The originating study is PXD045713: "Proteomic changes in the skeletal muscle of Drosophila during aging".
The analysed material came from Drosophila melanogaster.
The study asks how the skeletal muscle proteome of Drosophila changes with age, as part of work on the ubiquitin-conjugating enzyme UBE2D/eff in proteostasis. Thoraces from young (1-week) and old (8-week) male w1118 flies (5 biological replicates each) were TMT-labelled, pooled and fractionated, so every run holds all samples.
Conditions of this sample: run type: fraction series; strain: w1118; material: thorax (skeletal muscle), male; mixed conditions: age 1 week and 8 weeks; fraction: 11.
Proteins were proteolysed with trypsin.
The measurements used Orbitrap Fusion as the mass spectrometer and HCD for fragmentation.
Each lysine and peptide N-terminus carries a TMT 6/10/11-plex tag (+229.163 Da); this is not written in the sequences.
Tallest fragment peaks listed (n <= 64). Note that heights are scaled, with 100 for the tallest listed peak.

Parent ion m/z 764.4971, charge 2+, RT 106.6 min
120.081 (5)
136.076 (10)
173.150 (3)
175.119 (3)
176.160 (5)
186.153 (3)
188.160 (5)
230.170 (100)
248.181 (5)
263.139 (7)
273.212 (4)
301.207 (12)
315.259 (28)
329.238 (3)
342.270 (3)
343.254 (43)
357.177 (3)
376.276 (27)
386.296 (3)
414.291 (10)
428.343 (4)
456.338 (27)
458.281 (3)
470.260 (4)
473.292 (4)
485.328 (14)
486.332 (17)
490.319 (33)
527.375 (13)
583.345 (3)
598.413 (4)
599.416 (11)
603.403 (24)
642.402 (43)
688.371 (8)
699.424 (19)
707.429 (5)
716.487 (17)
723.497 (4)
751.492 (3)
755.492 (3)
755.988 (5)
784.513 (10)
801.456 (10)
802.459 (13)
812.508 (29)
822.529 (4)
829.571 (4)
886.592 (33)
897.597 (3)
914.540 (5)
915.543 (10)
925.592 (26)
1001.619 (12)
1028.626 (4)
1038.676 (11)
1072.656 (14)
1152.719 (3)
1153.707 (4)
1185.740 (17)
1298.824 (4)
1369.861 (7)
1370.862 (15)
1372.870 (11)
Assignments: y1 +K at 376.276 | y2 +N at 490.319 | y3 +I at 603.403 | y4 +L at 716.487 | y5 +L at 829.571 | y6 +G at 886.592 | y7 +D at 1001.619 | y8 +A at 1072.656 | y9 +L at 1185.740 | b1 +I at 343.254 | b2 +L at 456.338 | b3 +A at 527.375 | b4 +D at 642.402 | b5 +G at 699.424 | b6 +L at 812.508 | b7 +L at 925.592 | b8 +I at 1038.676 | b9 +N at 1152.719 | y2-NH3 at 473.292 | a1 at 315.259 | a2 at 428.343 | a6 at 784.513 | a7 at 897.597 | p-H2O 2+ at 755.492 | p-NH3 2+ at 755.988 | internal LADG at 357.177 | tag ion at 230.170
Proposed peptide: ILADGLLINK (0.99)
PTMs: only the fixed ones
Monoisotopic mass: 1526.9802 Da
Share of listed intensity explained: 70%
Bond coverage: 9 of 9
Measured neutral mass: 1526.980 Da
Stretches of unproven order: none